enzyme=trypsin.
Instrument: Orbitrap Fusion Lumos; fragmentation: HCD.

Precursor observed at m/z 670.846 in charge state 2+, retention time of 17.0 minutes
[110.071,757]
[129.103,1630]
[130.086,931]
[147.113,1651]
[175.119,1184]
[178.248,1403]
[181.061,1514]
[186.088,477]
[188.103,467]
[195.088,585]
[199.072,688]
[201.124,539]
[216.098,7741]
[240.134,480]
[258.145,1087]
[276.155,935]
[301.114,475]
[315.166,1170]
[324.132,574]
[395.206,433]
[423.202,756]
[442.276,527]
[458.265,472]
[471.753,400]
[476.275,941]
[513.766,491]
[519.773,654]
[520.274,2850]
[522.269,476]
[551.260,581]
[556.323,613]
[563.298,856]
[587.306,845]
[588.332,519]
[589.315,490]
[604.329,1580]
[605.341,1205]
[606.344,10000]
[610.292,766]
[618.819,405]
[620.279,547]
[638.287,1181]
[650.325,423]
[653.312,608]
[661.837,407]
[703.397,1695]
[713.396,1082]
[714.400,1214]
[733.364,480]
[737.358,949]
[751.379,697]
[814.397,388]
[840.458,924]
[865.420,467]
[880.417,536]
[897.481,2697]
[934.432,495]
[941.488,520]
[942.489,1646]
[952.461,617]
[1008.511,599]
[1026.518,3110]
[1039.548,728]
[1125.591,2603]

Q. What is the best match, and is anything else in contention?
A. SQVEGHVQSLEK
ID confidence: very strong
Next best: none

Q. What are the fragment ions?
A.
* 147.113 = y1
* 276.155 = y2
* 476.275 = y4
* 604.329 = y5
* 703.397 = y6
* 840.458 = y7
* 897.481 = y8
* 1026.518 = y9
* 513.766 = y9++
* 1125.591 = y10
* 563.298 = y10++
* 216.098 = b2
* 315.166 = b3
* 638.287 = b6
* 737.358 = b7
* 865.420 = b8
* 129.103 = y1-H2O
* 130.086 = y1-NH3
* 258.145 = y2-H2O
* 458.265 = y4-H2O
* 587.306 = y5-NH3
* 1008.511 = y9-H2O
* 618.819 = y11-NH3++
* 199.072 = b2-NH3
* 620.279 = b6-H2O
* 934.432 = b9-H2O
* 188.103 = a2
* 610.292 = a6
* 661.837 = p-H2O++
* 195.088 = internal GH
* 201.124 = internal SL
* 324.132 = internal EGH
* 423.202 = internal VEGH
* 110.071 = imm(H)

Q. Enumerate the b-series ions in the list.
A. b2, b3, b6, b7 and b8.

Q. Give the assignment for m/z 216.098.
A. The ion b2 gives the peak at m/z 216.098; it corresponds to the first 2 residues (SQ), charge 1+.

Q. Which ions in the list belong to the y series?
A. y1, y2, y4, y5, y6, y7, y8, y9 and y10.